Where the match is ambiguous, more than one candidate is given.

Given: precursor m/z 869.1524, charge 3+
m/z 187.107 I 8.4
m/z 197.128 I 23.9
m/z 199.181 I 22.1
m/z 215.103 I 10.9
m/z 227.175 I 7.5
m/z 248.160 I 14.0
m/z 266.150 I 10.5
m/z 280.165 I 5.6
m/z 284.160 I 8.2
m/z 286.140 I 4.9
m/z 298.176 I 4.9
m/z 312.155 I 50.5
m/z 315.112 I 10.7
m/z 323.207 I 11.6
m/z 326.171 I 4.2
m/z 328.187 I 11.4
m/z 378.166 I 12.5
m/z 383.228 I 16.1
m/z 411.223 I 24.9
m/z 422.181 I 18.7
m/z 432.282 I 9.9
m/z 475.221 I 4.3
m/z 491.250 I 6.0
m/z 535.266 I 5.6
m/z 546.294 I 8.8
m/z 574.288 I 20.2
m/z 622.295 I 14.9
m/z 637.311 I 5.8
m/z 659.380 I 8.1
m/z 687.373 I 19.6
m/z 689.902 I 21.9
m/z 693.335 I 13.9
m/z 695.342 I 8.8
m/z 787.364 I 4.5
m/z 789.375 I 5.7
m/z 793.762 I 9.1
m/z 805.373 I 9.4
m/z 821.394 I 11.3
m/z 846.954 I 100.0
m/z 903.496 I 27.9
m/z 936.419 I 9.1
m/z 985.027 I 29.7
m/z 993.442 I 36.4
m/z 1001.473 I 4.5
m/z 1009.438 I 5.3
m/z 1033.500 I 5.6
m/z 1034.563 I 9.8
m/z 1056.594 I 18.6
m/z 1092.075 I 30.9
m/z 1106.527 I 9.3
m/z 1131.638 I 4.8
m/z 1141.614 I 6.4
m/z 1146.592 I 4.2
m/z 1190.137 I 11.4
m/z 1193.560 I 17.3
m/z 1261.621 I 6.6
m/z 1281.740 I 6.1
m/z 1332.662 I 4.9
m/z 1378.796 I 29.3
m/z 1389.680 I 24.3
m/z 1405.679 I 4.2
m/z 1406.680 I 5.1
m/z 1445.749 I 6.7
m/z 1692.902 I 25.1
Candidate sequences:
1) LIPVDVYLPGC(cam)PPKPEAVIDAITK - 99%
Modifications: carbamidomethylation on C11
Mass error: +4.5 ppm
Share of listed intensity explained: 65%
Bond coverage: 12 of 23
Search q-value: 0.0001
Taxon: Arabidopsis thaliana
Measured neutral mass: 2604.435 Da
Order not fixed by the main ion series: P9-C11, P13-K14, P15-D20, A21-I22, T23-K24
Ion assignments: 248.160 -> y2; 432.282 -> y4; 1056.594 -> y10; 1281.740 -> y12; 1378.796 -> y13; 689.902 -> y13²⁺; 1692.902 -> y16; 846.954 -> y16²⁺; 903.496 -> y17²⁺; 985.027 -> y18²⁺; 1034.563 -> y19²⁺; 1092.075 -> y20²⁺; 1141.614 -> y21²⁺; 1190.137 -> y22²⁺; 793.762 -> y22³⁺; 227.175 -> b2; 199.181 -> a2; 187.107 -> int. VD-CO; 197.128 -> int. PV; 215.103 -> int. VD; 312.155 -> int. PVD; 315.112 -> int. PGC(cam); 323.207 -> int. PPK; 328.187 -> int. VID; 378.166 -> int. DVY; 411.223 -> int. PVDV; 491.250 -> int. DVYL; 574.288 -> int. PVDVY; 637.311 -> int. PGC(cam)PPK; 687.373 -> int. PVDVYL

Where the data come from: Species: Arabidopsis thaliana. Co-immunoprecipitation proteomics in Arabidopsis flower buds to identify partners of the cytosolic RNA exosome. GFP-tagged RST1, RIPR, RRP41, RRP45B/CER7 and RRP45A were used as baits, compared with control IPs (wild type or free GFP with anti-GFP antibodies, and anti-HA IPs). The sample: strain: Col-0; material: flower buds. enzyme=trypsin. The experiment used Q Exactive as its mass spectrometer.